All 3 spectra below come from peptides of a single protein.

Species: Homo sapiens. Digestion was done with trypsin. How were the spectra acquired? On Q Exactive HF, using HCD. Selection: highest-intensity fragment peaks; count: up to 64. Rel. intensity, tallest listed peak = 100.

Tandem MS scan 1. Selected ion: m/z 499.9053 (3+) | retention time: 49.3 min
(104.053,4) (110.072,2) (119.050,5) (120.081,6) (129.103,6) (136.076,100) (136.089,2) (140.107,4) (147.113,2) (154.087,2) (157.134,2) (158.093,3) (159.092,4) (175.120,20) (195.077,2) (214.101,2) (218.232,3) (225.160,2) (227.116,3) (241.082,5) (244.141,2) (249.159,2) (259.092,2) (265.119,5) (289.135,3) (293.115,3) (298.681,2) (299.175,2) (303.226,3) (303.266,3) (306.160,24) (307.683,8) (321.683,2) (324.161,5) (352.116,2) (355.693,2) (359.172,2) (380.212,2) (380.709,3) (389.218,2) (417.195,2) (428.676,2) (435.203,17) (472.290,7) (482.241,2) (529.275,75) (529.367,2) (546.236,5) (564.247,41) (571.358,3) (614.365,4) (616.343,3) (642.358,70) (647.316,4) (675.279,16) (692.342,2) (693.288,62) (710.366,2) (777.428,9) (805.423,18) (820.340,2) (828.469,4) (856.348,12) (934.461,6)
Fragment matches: 104.05 = imm. M, 136.08 = imm. Y, 158.09 = y1-17, 175.12 = y1, 227.12 = b2-17, 241.08 = internal EE-18, 244.14 = b2, 259.09 = internal EE, 265.12 = internal YE-28, 289.14 = y2-17, 293.12 = internal YE, 306.16 = y2, 321.68 = b6^2, 417.20 = y3-18, 428.68 = y6^2, 435.20 = y3, 529.28 = b5, 546.24 = y4-18, 564.25 = y4, 614.37 = a6, 642.36 = b6, 675.28 = y5-18, 693.29 = y5, 777.43 = a7, 805.42 = b7, 856.35 = y6, 934.46 = b8
Potential peptides:
  SRLGDLYEEEMR (near certain, 99%)

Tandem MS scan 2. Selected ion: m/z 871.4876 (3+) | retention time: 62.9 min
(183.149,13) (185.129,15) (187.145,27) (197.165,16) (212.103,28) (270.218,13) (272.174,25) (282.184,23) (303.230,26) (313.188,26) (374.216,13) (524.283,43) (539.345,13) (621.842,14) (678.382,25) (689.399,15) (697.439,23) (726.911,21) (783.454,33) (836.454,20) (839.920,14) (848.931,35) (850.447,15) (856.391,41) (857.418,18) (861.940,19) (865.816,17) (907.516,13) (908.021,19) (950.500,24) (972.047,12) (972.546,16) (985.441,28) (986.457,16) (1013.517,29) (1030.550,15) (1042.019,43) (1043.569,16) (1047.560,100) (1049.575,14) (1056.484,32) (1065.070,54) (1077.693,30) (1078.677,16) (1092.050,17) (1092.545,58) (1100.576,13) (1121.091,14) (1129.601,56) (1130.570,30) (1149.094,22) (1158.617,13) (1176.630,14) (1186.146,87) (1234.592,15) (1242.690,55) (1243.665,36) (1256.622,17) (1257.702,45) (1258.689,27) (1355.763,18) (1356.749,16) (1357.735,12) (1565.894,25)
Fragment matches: 212.10 = internal PN, 524.28 = y9^2, 621.84 = b11^2, 678.38 = b12^2, 689.40 = y6, 726.91 = b13^2, 783.45 = b14^2, 836.45 = y7, 865.82 = prec-17^3, 907.52 = y16^2, 908.02 = y16^2 13C, 950.50 = y8, 972.05 = y17^2, 972.55 = y17^2 13C, 1030.55 = y9-17, 1047.56 = y9, 1049.58 = b19^2, 1065.07 = y19^2, 1121.09 = y20-17^2, 1129.60 = y20^2, 1186.15 = y21^2, 1242.69 = b11, 1257.70 = y11, 1355.76 = b12, 1565.89 = b14
Potential peptides:
  KLLEGEESRISLPLPNFSSLNLR (near certain, 99%)

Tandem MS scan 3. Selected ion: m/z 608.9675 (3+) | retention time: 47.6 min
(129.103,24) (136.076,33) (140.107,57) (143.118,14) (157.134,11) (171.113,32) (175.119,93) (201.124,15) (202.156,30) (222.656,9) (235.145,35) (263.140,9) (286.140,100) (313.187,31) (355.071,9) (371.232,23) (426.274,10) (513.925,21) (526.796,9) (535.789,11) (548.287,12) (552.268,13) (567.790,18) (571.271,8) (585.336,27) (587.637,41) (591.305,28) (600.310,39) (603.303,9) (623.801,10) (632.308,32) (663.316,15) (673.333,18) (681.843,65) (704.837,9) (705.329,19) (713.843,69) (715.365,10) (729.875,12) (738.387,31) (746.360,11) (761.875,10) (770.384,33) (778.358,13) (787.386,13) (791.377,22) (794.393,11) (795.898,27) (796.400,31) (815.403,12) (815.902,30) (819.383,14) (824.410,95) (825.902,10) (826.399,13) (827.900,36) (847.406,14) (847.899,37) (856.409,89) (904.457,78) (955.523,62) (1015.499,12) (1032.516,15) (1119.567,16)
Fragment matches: 136.08 = imm. Y, 143.12 = a2, 171.11 = b2, 175.12 = y1, 222.66 = y3^2, 286.14 = b3, 513.93 = y11^3, 535.79 = y8-64^2, 552.27 = y12^3, 567.79 = y8^2, 571.27 = y13^3, 587.64 = prec-64^3, 600.31 = y9-64^2, 623.80 = y9-17^2, 632.31 = y9^2, 681.84 = y10-64^2, 704.84 = y10-18^2, 705.33 = y10-17^2, 713.84 = y10^2, 738.39 = y11-64^2, 761.88 = y11-17^2, 770.38 = y11^2, 795.90 = y12-64^2, 796.40 = y12-64^2 13C, 819.38 = y12-17^2, 824.41 = y13-64^2, 825.90 = b13^2, 826.40 = b13^2 13C, 827.90 = y12^2, 847.41 = y13-18^2, 847.90 = y13-17^2, 856.41 = y13^2
Potential peptides:
  LGDLYEEEM(+15.99)RELRR (near certain, 99%)

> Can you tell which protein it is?
Vimentin (VIM, P08670).

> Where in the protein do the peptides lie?
SRLGDLYEEEMR (144-155), LGDLYEEEMRELRR (146-159), KLLEGEESRISLPLPNFSSLNLR (402-424).

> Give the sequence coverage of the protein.
39 of 466 residues (8%).